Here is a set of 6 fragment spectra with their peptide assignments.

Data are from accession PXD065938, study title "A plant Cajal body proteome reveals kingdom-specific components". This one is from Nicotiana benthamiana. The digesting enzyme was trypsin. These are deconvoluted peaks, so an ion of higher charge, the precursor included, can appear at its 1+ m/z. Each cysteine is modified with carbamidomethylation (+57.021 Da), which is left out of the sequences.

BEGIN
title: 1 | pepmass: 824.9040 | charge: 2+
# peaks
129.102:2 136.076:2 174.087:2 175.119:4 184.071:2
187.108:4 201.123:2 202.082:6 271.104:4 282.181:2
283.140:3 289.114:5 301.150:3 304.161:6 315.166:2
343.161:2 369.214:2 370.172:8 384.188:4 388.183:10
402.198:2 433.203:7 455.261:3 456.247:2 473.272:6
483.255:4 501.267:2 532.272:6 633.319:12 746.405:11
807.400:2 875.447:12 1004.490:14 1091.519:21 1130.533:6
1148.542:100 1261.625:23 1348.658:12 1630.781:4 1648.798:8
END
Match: VSNSLGSEELTVEER
Assignment confidence: confident, 99%
Calculated mass: 1647.7952 Da
Mass error: -1.0 ppm
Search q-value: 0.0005
Interpreted peaks: y10 1148.542, y11 1261.625, y9 1091.519, y8 1004.490, y12 1348.658, y7 875.447, y5 633.319, y6 746.405, b4 388.183, precursor 1648.798, b4-18 370.172, y3 433.203, y10-18 1130.533, y2 304.161, y4 532.272, a5 473.272, int(SN) 202.082, int(SNS) 289.114, b2 187.108, y1 175.119, b5-18 483.255, int(SNS-18) 271.104, b3 301.150, b3-18 283.140, b5 501.267, int(SNSL) 402.198, int(SL) 201.123, int(NSL) 315.166, int(SN-18) 184.071, int(SN-28) 174.087

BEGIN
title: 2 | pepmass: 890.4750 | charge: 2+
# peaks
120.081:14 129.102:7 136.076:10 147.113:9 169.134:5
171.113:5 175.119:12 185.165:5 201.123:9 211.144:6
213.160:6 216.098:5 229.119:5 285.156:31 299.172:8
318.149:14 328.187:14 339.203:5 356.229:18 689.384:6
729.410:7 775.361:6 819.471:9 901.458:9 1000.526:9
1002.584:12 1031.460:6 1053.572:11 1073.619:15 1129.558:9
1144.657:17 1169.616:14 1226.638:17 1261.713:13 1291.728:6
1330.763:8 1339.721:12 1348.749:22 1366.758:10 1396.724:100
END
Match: IGNVPGIEVGDIFFFR
Assignment confidence: confident, 99%
Calculated mass: 1778.9356 Da
Mass error: -0.1 ppm
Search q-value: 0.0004
Interpreted peaks: y12 1396.724, b3 285.156, imm F 120.081, y1 175.119, y7 901.458, y9 1129.558, y8 1000.526, y5 729.410, b2 171.113

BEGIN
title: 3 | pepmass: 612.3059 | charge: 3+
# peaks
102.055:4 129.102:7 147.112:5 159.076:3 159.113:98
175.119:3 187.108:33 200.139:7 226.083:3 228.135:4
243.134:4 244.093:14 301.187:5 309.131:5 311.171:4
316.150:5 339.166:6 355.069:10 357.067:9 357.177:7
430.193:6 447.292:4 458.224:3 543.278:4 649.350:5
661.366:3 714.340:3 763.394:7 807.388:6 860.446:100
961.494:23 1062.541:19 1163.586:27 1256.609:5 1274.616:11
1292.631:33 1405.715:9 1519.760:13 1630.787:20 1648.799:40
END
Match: SVENIETTTPNSDATKK
Assignment confidence: confident, 99%
Calculated mass: 1833.8956 Da
Mass error: +0.1 ppm
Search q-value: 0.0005
Interpreted peaks: y8 860.446, a2 159.113, y15 1648.799, b2 187.108, y12 1292.631, y11 1163.586, y9 961.494, y15-18 1630.787, y10 1062.541, int(EN) 244.093, y14 1519.760, y12-18 1274.616, y13 1405.715, int(NI-28) 200.139, y7 763.394, y1-18 129.102, int(ENI) 357.177, b4 430.193, int(ENI-18) 339.166, y1 147.112, b3 316.150, int(ATK) 301.187, y6 649.350, int(IE) 243.134, int(NI) 228.135, b5 543.278, y4 447.292, imm E 102.055, int(EN-18) 226.083, int(NIET) 458.224

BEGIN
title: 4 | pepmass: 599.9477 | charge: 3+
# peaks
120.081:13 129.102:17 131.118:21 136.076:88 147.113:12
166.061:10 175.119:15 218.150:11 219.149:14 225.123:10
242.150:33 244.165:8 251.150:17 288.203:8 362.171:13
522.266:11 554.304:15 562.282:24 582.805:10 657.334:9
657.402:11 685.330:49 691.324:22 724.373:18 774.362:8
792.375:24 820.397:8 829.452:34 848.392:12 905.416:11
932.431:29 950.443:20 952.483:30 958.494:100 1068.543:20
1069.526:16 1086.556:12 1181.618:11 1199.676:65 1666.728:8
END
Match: IHGVDYYGTTETNEAK
Assignment confidence: confident, 99%
Calculated mass: 1796.8217 Da
Mass error: -0.2 ppm
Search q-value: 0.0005
Interpreted peaks: imm Y 136.076, b6 685.330, y9-18 932.431, y7 792.375, y5 562.282, y6 691.324, y9 950.443, b2 251.150, y1-18 129.102, y1 147.113, b7 848.392, b8 905.416, y2 218.150, b5 522.266, a6 657.334, y15-18 1666.728, a7 820.397

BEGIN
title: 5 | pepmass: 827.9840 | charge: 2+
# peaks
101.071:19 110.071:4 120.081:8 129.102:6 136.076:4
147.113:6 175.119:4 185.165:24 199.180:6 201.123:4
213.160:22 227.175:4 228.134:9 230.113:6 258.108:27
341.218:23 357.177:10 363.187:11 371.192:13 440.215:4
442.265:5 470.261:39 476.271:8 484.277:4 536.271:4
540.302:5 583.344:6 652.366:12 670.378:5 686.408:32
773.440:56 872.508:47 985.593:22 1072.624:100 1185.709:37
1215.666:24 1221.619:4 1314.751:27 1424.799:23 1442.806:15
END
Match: IVQEISLVSPLITDK
Assignment confidence: confident, 99%
Calculated mass: 1653.9553 Da
Mass error: -1.1 ppm
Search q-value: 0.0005
Protein match: Uncharacterized protein isoform X1 (LOC107770417, A0A1S3XZE1)
Interpreted peaks: y10 1072.624, y7 773.440, y8 872.508, b4 470.261, y11 1185.709, y6 686.408, int(QE) 258.108, y12 1314.751, a2 185.165, b3 341.218, y13-18 1424.799, y9 985.593, b2 213.160, imm Q 101.071, y13 1442.806, int(QEI) 371.192, b6-18 652.366, y3 363.187, int(VQE) 357.177, int(VQ) 228.134, y4 476.271, b5 583.344, y1 147.113, int(LI-28) 199.180, y1-18 129.102, int(QE-28) 230.113, b6 670.378, a4 442.265, int(PLITD) 540.302, int(LI) 227.175, int(IS) 201.123

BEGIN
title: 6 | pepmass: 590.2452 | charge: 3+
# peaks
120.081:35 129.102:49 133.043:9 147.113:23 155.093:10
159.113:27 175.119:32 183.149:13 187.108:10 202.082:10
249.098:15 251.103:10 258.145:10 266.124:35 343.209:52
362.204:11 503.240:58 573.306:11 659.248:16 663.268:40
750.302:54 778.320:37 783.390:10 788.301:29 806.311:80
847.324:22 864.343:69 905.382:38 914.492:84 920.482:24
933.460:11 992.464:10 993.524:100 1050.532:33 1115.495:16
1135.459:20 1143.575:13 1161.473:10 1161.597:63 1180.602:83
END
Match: M[+15.9949]AEHSSFVNSCCPAR
Assignment confidence: confident, 99%
Calculated mass: 1767.7127 Da
Mass error: +0.6 ppm
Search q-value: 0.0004
Interpreted peaks: b7 806.311, y7 864.343, y4 503.240, y6 750.302, y3 343.209, y5 663.268, b8 905.382, a7 778.320, imm F 120.081, y1 175.119, b7-18 788.301, y7-17 847.324, b6 659.248, int(NS) 202.082, imm C(cam) 133.043